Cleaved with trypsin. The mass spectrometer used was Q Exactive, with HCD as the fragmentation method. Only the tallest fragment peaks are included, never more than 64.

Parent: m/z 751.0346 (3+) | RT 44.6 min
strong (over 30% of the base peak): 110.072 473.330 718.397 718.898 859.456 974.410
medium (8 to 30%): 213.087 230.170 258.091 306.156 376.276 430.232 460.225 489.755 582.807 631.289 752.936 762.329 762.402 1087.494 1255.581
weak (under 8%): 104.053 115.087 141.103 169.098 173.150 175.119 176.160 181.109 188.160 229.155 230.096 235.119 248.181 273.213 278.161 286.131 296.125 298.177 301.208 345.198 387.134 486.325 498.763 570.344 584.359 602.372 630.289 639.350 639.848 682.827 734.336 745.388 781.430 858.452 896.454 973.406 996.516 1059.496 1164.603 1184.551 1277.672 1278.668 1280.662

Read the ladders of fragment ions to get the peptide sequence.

The precursor ion (m/z 751.0346, charge 3+) has a neutral mass of 2250.082 Da.

y ladder from the C-terminus, baseline water + proton = 19.018:
y1 376.276: +357.258 = K(+229.16)
y2 473.330: +97.054 = P
y3 602.372: +129.042 = E
y4 762.402: +160.030 = C(+57.02)
y5 859.456: +97.054 = P
y6 996.516: +137.060 = H
y8 1164.603: +168.087 = a gap that could be A + P
Delta mass, final y ion to intact peptide (MH+): 1086.49 = residues left unassigned

b fragments, read from the N-terminus, starting with one proton (1.007):
b1 345.198: +344.191 = D with the terminal +229.16
b2 460.225: +115.027 = D
b4 631.289: +171.064 = a gap that could be G + N
b5 762.329: +131.040 = M
b7 974.410: +212.081 = a gap that could be D + P
b8 1087.494: +113.084 = L/I
b9 1184.551: +97.057 = P
b10 1255.581: +71.030 = A

Result: [TMT6plex]-DD[171.064]M[212.081]LPAHPC[Carbamidomethyl]EPK[TMT6plex], incomplete where a mass is shown. L is written for L/I.

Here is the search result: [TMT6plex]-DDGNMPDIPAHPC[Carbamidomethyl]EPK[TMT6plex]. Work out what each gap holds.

GN accounts for the 171.064 gap (calc. 171.064).
PD accounts for the 212.081 gap (calc. 212.080).
Its calculated mass is 2250.081 Da, and the precursor gives 2250.082.

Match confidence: 99%
Peak annotations:
104.053,M immonium
110.072,H immonium
141.103,int PA-CO
169.098,int PA
213.087,int PD
230.096,int PC[Carbamidomethyl]-CO
230.170,tag ion
235.119,int HP
258.091,int PC[Carbamidomethyl]
306.156,int PAH
345.198,b1
376.276,y1
387.134,int PC[Carbamidomethyl]E
430.232,y5 2+
460.225,b2
473.330,y2
489.755,y6-H2O 2+
498.763,y6 2+
582.807,y8 2+
584.359,y3-H2O
602.372,y3
631.289,b4
639.350,y9 2+
639.848,y9 2+ 13C
734.336,a5
745.388,y11 2+
762.329,b5
762.402,y4
859.456,y5
974.410,b7
996.516,y6
1059.496,a8
1087.494,b8
1164.603,y8
1184.551,b9
1255.581,b10